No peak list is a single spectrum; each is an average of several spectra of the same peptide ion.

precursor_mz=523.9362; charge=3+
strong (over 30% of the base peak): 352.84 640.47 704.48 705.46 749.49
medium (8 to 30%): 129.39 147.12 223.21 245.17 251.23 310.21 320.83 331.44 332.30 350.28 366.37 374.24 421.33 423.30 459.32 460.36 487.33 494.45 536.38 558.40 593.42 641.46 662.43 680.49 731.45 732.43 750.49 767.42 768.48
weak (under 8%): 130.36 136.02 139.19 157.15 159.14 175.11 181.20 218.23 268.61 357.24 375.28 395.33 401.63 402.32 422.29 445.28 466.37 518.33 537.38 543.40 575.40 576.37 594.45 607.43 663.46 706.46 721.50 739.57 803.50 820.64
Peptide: HLVADGSSVPM(ox)EIAK
Assignment confidence: 99%
Could also be: none in contention
Elemental formula: C67H112N18O23S
Share of listed intensity explained: 50%
Bonds covered: 13 of 14
Order not fixed by the main ion series: H1-L2
Peak labels: 147.12 y1, 218.23 y2, 223.21 a2, 251.23 b2, 331.44 y3, 332.30 b3-H2O, 350.28 b3, 352.84 y6++, 402.32 y7++, 421.33 b4, 422.29 b4 isotope, 460.36 y4, 536.38 b5, 537.38 b5 isotope, 593.42 b6, 594.45 b6 isotope, 607.43 y5, 662.43 b7-H2O, 663.46 b7-H2O isotope, 680.49 b7, 704.48 y6, 705.46 y6 isotope, 767.42 b8, 768.48 b8 isotope, 803.50 y7

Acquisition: Sample origin: Zea mays. Fragmentation was done with HCD. Fragment m/z values are accurate only to about 0.5.